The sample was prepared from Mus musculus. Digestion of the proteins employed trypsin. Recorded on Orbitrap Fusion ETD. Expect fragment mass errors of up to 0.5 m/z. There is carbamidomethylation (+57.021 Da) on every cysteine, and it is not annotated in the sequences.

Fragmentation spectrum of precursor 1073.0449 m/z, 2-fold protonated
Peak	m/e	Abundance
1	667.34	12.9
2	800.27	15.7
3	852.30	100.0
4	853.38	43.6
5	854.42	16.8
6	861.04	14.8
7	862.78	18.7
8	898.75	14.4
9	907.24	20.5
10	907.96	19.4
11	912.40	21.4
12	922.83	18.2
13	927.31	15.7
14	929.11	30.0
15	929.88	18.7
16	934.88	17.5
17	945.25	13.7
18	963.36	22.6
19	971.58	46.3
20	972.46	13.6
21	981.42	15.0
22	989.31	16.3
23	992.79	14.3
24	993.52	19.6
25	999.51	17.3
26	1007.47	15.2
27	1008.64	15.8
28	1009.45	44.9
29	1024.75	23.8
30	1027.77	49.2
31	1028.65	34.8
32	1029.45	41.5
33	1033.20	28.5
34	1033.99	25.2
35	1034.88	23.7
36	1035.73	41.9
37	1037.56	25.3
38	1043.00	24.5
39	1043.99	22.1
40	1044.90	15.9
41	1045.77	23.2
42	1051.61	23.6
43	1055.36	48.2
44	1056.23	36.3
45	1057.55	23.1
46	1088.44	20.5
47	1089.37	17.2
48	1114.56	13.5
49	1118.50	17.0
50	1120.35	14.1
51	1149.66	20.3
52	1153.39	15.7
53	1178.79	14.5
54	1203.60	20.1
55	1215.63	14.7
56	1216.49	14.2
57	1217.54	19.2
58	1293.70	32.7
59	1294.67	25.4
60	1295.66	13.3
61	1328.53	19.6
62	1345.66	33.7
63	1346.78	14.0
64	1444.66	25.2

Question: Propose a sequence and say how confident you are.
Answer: MQASYRDHVKEVQQLQGK (prob. 0.99)

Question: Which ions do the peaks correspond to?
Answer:
y9 1057.55
y11 1293.70
y17++ 1007.47
b7 852.30
b8 989.31
b9 1088.44
b11 1345.66
b12 1444.66
b16++ 971.58
y8-NH3 912.40
b11-NH3 1328.53
b7 13C 853.38
b9 13C 1089.37
y11 13C 1294.67
b11 13C 1346.78

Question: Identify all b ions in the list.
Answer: b7, b8, b9, b11, b12 and b16.

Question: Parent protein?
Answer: Ribosome-binding protein 1 (Rrbp1, Q99PL5), residues 965 to 982.

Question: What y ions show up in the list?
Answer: y9, y11 and y17.

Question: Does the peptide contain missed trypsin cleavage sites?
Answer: 2 left uncut: after R6 and K10.